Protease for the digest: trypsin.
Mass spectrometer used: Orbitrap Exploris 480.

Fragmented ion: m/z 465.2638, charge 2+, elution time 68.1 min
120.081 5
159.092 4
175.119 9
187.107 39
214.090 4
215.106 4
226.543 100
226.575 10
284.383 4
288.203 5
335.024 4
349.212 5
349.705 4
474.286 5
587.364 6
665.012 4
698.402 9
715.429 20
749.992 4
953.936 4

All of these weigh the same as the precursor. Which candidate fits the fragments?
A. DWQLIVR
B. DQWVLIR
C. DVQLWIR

Best fit: C
b and y ions matched in the spectrum: 1 for A, 2 for B and 6 for C.

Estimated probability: 0.99
Peak labels:
mz,ion
159.092,immonium W
175.119,y1
187.107,a2
215.106,b2
288.203,y2
349.705,y5-NH3^2+
474.286,y3
587.364,y4
698.402,y5-NH3
715.429,y5